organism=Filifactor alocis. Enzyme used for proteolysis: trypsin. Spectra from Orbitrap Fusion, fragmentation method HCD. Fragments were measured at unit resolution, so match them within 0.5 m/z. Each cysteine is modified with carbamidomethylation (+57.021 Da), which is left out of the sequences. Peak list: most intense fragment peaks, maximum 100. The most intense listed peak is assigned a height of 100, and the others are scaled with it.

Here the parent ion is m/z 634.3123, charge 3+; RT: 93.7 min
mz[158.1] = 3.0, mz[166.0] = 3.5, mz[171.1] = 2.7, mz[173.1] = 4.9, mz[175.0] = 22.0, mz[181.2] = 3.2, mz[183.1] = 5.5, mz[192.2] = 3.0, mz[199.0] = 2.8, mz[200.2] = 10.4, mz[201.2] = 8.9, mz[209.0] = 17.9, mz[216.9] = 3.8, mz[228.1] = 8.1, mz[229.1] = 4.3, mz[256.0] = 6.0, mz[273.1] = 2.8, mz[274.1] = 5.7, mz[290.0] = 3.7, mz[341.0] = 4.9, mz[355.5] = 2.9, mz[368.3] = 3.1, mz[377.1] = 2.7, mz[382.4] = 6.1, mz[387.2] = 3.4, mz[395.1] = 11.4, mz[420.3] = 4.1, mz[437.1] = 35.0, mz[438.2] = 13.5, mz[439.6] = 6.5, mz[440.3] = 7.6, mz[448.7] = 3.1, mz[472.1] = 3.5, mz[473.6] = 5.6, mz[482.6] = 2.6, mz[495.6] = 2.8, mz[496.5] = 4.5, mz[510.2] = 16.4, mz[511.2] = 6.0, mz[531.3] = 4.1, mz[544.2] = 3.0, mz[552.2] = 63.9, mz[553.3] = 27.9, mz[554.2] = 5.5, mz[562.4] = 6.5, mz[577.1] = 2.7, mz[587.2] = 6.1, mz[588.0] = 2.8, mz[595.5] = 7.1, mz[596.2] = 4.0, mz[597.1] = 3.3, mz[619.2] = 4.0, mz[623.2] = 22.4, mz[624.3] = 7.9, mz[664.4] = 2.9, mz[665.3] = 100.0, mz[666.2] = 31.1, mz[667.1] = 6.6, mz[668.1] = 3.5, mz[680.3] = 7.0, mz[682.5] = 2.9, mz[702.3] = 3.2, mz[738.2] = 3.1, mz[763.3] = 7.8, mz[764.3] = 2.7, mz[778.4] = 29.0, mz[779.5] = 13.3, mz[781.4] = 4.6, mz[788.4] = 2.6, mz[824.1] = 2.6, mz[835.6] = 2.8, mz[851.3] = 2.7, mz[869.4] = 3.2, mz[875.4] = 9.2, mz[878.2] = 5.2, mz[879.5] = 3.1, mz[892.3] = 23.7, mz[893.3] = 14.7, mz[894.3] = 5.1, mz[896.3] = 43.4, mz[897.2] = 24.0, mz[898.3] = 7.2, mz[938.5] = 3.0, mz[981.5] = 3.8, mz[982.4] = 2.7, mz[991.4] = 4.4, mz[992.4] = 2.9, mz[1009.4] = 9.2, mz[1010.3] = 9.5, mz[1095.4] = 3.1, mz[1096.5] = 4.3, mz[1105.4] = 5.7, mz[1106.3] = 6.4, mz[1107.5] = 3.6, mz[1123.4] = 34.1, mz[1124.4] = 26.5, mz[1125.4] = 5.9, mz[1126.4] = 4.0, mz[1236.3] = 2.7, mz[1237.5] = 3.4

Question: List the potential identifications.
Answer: AHWDIGTDLNILDFDR
Match confidence: 0.99
Other candidates: none

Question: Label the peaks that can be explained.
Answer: 175.0 -> y1 | 437.1 -> y3 | 552.2 -> y4 | 665.3 -> y5 | 778.4 -> y6 | 892.3 -> y7 | 209.0 -> b2 | 395.1 -> b3 | 510.2 -> b4 | 623.2 -> b5 | 680.3 -> b6 | 781.4 -> b7 | 896.3 -> b8 | 448.7 -> b8++ | 1009.4 -> b9 | 1123.4 -> b10 | 875.4 -> y7-NH3 | 377.1 -> b3-H2O | 763.3 -> b7-H2O | 991.4 -> b9-H2O | 1105.4 -> b10-H2O | 438.2 -> y3 iso1 | 511.2 -> b4 iso1 | 553.3 -> y4 iso1 | 624.3 -> b5 iso1 | 666.2 -> y5 iso1 | 764.3 -> b7-H2O iso1 | 779.5 -> y6 iso1 | 893.3 -> y7 iso1 | 897.2 -> b8 iso1 | 992.4 -> b9-H2O iso1 | 1124.4 -> b10 iso1

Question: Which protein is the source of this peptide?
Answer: Serine--tRNA ligase (serS, D6GTM0), residues 139 to 154.

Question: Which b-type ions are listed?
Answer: b2, b3, b4, b5, b6, b7, b8, b9 and b10.

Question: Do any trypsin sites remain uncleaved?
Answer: Missed sites: 0.